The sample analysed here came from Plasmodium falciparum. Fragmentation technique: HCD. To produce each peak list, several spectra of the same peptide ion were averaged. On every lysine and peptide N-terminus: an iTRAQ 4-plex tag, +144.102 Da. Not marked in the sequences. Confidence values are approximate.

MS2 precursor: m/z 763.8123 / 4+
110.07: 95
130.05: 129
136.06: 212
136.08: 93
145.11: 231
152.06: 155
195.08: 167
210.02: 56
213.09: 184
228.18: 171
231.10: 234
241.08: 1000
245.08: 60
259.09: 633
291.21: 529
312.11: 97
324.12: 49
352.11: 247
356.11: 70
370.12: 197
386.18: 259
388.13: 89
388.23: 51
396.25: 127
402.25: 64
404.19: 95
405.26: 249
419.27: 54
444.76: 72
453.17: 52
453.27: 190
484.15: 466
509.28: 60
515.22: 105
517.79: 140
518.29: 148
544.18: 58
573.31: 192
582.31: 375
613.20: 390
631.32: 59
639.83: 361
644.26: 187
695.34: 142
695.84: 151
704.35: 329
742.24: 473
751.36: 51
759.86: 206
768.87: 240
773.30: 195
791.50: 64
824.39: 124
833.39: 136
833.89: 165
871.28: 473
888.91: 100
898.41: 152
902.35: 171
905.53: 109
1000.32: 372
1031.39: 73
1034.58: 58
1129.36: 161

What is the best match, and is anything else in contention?
- S(+79.97)GDEEEEEEEEEEDEENNKNK, firm, 99%

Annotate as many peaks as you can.
tag ion 145.11, int(EE-CO) 231.10, int(EE-H2O) 241.08, int(DE) 245.08, int(EE) 259.09, y1+ 291.21, b1+ 312.11, int(EEE-H2O) 370.12, b3-H3PO4+ 386.18, int(EEE) 388.13, y2-NH3+ 388.23, y4++ 396.25, y2+ 405.26, y5-NH3++ 444.76, y5++ 453.27, b3+ 484.15, y6-NH3++ 509.28, b4-H3PO4+ 515.22, y6++ 517.79, y6++ 13C 518.29, y7-H2O++ 573.31, y7++ 582.31, b4+ 613.20, y8-NH3++ 631.32, y8++ 639.83, b5-H3PO4+ 644.26, y9-H2O++ 695.34, y9-H2O++ 13C 695.84, y9++ 704.35, b5+ 742.24, y10-H2O++ 759.86, y10++ 768.87, b6-H3PO4+ 773.30, y4+ 791.50, y11-H2O++ 824.39, y11++ 833.39, y11++ 13C 833.89, b6+ 871.28, y12-H2O++ 888.91, b7-H3PO4+ 902.35, y5+ 905.53, b7+ 1000.32, b8-H3PO4+ 1031.39, y6+ 1034.58, b8+ 1129.36

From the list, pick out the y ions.
y1, y2, y4, y5, y6, y7, y8, y9, y10 and y11.